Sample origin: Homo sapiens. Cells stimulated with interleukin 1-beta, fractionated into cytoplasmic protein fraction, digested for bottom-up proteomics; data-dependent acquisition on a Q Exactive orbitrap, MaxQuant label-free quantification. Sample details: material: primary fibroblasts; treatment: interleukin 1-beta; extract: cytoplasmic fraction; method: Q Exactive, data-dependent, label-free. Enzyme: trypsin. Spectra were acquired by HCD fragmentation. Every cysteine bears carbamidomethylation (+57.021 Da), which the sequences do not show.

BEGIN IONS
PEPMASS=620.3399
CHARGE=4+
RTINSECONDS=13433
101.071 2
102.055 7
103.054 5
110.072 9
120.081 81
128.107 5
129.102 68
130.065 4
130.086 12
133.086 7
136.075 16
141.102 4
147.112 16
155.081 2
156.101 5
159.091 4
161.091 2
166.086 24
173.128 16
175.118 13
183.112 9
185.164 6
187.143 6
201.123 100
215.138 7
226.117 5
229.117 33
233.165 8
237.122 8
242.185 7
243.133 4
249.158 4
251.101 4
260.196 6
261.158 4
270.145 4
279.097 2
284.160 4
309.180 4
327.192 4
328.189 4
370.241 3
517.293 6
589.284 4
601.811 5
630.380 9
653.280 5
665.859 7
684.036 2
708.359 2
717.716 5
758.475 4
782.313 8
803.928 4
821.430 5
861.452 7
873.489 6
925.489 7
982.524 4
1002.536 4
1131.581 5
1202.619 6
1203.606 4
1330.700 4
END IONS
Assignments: y1 (147.11), y2 (260.20), y4 (517.29), y5 (630.38), y6 (758.48), y7 (873.49), y8 (1002.54), y9 (1131.58), y10 (1202.62), y10++ (601.81), y11 (1330.70), y11++ (665.86), y13++ (803.93), y14++ (861.45), y15++ (925.49), y17+++ (684.04), y18+++ (717.72), b2 (229.12), b3 (328.19), y1-H2O (129.10), y1-NH3 (130.09), y2-H2O (242.19), y3-H2O (370.24), a2 (201.12), LE-CO internal (215.14), LE internal (243.13), DY-CO internal (251.10), DY internal (279.10), immonium Q (101.07), immonium E (102.06), immonium Y (136.08)
Putative IDs: {"DLVTSLKDYIKAEEDKLEQIK": 0.99}
Elemental formula: C110H184N26O38; Theoretical neutral mass: 2477.3265 Da; Error: +1.6 ppm; Share of listed intensity explained: 57%; Cleavages seen: 16 of 20; Source protein: Prolyl 4-hydroxylase subunit alpha-1 (P4HA1, P13674); Location: 37-57; Species: Homo sapiens; Neutral mass: 2477.330 Da; Order not fixed by the main ion series: D1-L2, S5-L6, Y9-I10, E18-Q19